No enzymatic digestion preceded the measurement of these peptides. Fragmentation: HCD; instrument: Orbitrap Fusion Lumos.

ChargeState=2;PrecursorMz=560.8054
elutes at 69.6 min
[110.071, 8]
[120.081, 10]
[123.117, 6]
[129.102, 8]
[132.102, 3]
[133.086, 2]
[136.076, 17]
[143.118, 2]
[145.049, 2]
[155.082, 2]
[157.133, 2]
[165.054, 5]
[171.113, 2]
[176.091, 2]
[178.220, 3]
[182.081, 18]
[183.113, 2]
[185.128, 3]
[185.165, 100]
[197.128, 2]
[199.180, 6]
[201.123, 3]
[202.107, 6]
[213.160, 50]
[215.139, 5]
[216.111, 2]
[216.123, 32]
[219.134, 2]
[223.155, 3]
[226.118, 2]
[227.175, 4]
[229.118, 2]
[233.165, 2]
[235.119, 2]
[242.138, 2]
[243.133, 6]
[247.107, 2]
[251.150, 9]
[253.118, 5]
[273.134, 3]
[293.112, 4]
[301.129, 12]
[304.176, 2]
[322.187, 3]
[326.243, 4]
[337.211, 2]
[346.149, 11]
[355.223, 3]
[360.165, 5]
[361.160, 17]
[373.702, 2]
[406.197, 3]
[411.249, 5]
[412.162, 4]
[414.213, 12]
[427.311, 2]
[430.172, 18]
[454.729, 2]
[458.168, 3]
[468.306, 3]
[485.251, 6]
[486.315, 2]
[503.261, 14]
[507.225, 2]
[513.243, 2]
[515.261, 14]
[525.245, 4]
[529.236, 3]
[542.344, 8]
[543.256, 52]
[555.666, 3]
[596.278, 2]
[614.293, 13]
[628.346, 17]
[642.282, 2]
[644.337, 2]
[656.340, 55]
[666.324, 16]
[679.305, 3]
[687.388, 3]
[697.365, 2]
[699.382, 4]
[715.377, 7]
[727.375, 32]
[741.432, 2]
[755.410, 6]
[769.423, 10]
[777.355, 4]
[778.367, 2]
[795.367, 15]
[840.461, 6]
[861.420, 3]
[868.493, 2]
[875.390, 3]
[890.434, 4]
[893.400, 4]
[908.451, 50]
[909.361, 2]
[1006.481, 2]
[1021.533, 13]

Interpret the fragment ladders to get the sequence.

Precursor m/z 560.8054 at 2+ works out to 1119.596 Da neutral mass.

y series, C-terminal residue first, counted from water plus a proton (19.018):
y1 182.081: +163.063 = Y
y2 253.118: +71.037 = A
y4 503.261: +250.143 = a gap that may be H + L/I (this step gives no order)
y5 666.324: +163.063 = Y
y6 795.367: +129.043 = E
y7 908.451: +113.084 = L/I
y8 1021.533: +113.082 = L/I
The whole peptide (MH+) lies 99.07 above the last y ion, matching V

The b ladder begins at 1.007 (a proton) and is read from the N-terminus:
b2 213.160: +212.153 = a gap that may be L/I + V (this step gives no order)
b3 326.243: +113.083 = L/I
b 755.410: +429.167 = an open gap
b 868.493: +113.083 = L/I
(MH+ - H2O) less the final b ion: 234.10 = a gap that may be A + Y, or F + S, or H + P (this step gives no order)

Given the precursor mass, the b ion at 755.410 and the y ion at 503.261 break bonds that are 137.06 apart: H

Matched peptide: VLLEYHIAY. Calculated mass: 1119.596 Da. The ladders do not distinguish L from I.

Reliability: 0.99
Ion assignments: Imm-H (110.071), Imm-Y (136.076), y1 (182.081), a2 (185.165), b2 (213.160), y2 (253.118), internal-HIA (322.187), b3 (326.243), internal-LEY (406.197), internal-EYH-18 (412.162), internal-YHI (414.213), internal-EYH (430.172), y7(2+) (454.729), y4-18 (485.251), y4 (503.261), internal-LEYH (543.256), y5 (666.324), b6 (755.410), y6-18 (777.355), y6 (795.367), b7 (868.493), y7-18 (890.434), y7 (908.451), y8 (1021.533)